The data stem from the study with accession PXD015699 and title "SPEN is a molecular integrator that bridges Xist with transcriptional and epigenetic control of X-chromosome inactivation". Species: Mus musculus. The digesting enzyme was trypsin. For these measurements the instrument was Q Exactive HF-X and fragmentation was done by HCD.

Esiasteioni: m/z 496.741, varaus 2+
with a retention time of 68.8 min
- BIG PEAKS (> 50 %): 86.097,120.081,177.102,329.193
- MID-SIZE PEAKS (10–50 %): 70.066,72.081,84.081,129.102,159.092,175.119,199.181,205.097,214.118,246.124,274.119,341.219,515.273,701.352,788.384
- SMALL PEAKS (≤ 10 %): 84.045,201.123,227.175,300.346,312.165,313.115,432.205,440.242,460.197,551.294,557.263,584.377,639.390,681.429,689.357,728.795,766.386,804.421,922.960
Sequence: GFSWWPGR - high
Elemental formula: C49H61N13O10 | Calculated mass: 991.4664 Da | Share of listed intensity explained: 56% | Cleavages seen: 5 of 7 | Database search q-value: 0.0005 | Organism: Mus musculus | Neutral mass: 991.467 Da | Order taken from the database: G1-F2, P6-G7
Peak assignments:
70.066: Imm-P
120.081: Imm-F
159.092: Imm-W
175.119: y1
177.102: a2
205.097: b2
274.119: b3-18
312.165: y3-17
329.193: y3
460.197: b4-18
515.273: y4
701.352: y5
788.384: y6